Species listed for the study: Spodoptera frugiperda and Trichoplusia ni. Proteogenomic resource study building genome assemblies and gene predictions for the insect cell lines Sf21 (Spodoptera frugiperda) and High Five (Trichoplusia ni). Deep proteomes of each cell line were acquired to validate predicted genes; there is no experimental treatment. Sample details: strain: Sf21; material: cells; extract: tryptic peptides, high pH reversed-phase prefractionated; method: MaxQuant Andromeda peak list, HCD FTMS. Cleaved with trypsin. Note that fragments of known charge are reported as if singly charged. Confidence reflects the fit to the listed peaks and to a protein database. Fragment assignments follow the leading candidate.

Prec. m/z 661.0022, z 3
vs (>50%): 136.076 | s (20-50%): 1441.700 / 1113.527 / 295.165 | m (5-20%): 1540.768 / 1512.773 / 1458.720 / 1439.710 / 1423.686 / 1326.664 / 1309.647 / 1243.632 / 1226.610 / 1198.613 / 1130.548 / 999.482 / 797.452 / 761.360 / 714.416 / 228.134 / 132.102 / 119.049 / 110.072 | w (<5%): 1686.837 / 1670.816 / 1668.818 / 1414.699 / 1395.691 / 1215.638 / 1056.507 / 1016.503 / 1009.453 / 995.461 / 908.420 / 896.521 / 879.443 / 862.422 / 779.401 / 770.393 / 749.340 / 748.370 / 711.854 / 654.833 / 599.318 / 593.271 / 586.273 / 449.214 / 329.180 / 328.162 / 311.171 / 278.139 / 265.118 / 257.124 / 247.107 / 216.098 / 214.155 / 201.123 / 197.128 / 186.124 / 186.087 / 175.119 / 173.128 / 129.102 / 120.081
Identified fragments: 132.102 [y1]; 295.165 [y2]; 1215.638 [y11]; 329.180 [b3]; 879.443 [b7]; 1016.503 [b8]; 1130.548 [b10]; 1243.632 [b11]; 1458.720 [b13]; 779.401 [b14^2+]; 1686.837 [b15]; 1198.613 [y11-NH3]; 599.318 [y11-H2O^2+]; 311.171 [b3-H2O]; 449.214 [b4-NH3]; 586.273 [b5-NH3]; 749.340 [b6-NH3]; 862.422 [b7-NH3]; 999.482 [b8-NH3]; 1056.507 [b9-NH3]; 1113.527 [b10-NH3]; 1226.610 [b11-NH3]; 1326.664 [b12-H2O]; 1441.700 [b13-NH3]; 1540.768 [b14-NH3]; 770.393 [b14-H2O^2+]; 1668.818 [b15-H2O]; 214.155 [a2]; 173.128 [LS-CO internal]; 201.123 [LS internal]; 216.098 [TN internal]; 228.134 [GGI internal]; 110.072 [imm. H]; 136.076 [imm. Y]
Possible peptides:
  QLSHHYLHGGITNVEYL, 99%
Mass error: -0.3 ppm
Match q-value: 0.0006
Source protein: SFRICE_013152 (SFRICE_013152, A0A2H1WT94)
Position in protein: 234-250